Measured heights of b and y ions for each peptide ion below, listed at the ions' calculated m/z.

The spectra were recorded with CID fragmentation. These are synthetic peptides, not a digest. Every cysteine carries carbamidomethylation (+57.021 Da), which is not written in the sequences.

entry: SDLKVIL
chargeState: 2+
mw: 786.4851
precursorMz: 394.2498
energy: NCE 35
mass: [132.102, 203.066, 245.186, 293.220, 316.150, 328.703, 344.254, 350.734, 444.245, 472.349, 543.314, 585.433, 656.398, 700.460]
i: [26, 30, 7, 1, 10, 8, 3, 2, 2, 17, 10, 68, 100, 1]
ann: ["y1", "b2", "y2", "y5(2+)", "b3", "b6(2+)", "y3", "y6(2+)", "b4", "y4", "b5", "y5", "b6", "y6"]

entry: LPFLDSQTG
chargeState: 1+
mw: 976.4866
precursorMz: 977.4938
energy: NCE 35
mass: [358.213, 392.178, 471.297, 586.324, 620.289, 673.356, 767.357, 801.414, 864.410, 902.462]
i: [27, 1, 20, 87, 12, 27, 9, 100, 29, 62]
ann: ["b3", "y4", "b4", "b5", "y6", "b6", "y7", "b7", "y8", "b8"]

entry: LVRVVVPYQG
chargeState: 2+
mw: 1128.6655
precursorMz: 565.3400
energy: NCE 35
mass: [204.098, 367.161, 369.261, 382.263, 463.795, 464.214, 468.329, 527.824, 666.466, 917.520, 926.582]
i: [3, 2, 2, 2, 2, 81, 4, 61, 100, 1, 10]
ann: ["y2", "y3", "b3", "b7(2+)", "b8(2+)", "y4", "b4", "b9(2+)", "b6", "y8", "b8"]

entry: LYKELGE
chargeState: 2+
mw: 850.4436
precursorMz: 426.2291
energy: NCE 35
mass: [148.060, 205.082, 277.155, 318.166, 352.703, 369.687, 405.250, 447.209, 534.292, 575.304, 647.376, 704.398, 738.367]
i: [5, 8, 24, 2, 2, 3, 3, 1, 1, 100, 11, 7, 23]
ann: ["y1", "y2", "b2", "y3", "b6(2+)", "y6(2+)", "b3", "y4", "b4", "y5", "b5", "b6", "y6"]

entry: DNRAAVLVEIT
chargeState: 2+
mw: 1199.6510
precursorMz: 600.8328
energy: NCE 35
mass: [233.150, 362.192, 420.240, 461.261, 484.762, 528.253, 541.304, 574.345, 627.321, 673.413, 740.405, 839.473, 968.516]
i: [3, 8, 3, 4, 37, 5, 100, 6, 9, 5, 8, 28, 21]
ann: ["y2", "y3", "b8(2+)", "y4", "b9(2+)", "b5", "b10(2+)", "y5", "b6", "y6", "b7", "b8", "b9"]

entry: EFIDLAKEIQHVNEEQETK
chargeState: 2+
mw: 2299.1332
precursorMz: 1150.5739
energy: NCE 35
mass: [377.203, 505.229, 618.313, 634.304, 677.833, 689.350, 712.383, 763.347, 806.402, 817.445, 833.925, 877.390, 898.463, 946.488, 955.976, 962.476, 976.458, 1012.518, 1059.572, 1077.521, 1113.517, 1187.631, 1241.576, 1324.690, 1354.660, 1423.758, 1483.702, 1537.801, 1611.797, 1666.844, 1682.834, 1795.886]
i: [2, 21, 6, 17, 2, 12, 2, 12, 6, 6, 6, 58, 100, 23, 6, 10, 40, 12, 31, 4, 65, 12, 27, 17, 33, 27, 33, 6, 12, 12, 6, 6]
ann: ["y3", "b4", "b5", "y5", "y11(2+)", "b6", "b12(2+)", "y6", "y13(2+)", "b7", "b14(2+)", "y7", "y15(2+)", "b8", "y16(2+)", "b16(2+)", "y8", "y17(2+)", "b9", "b18(2+)", "y9", "b10", "y10", "b11", "y11", "b12", "y12", "b13", "y13", "b14", "y14", "b15"]

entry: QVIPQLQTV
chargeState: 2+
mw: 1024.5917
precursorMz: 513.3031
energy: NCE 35
mass: [219.134, 228.134, 341.218, 347.193, 438.271, 460.277, 566.330, 679.414, 685.388, 798.472, 807.472, 908.520]
i: [26, 11, 56, 9, 7, 11, 9, 12, 100, 4, 37, 26]
ann: ["y2", "b2", "b3", "y3", "b4", "y4", "b5", "b6", "y6", "y7", "b7", "b8"]

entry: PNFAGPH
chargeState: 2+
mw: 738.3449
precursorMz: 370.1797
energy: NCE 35
mass: [156.077, 212.103, 253.130, 264.632, 310.151, 321.653, 359.171, 381.188, 430.208, 487.230, 528.257, 584.283, 642.299]
i: [15, 60, 6, 2, 36, 3, 27, 37, 12, 6, 100, 6, 32]
ann: ["y1", "b2", "y2", "y5(2+)", "y3", "y6(2+)", "b3", "y4", "b4", "b5", "y5", "b6", "y6"]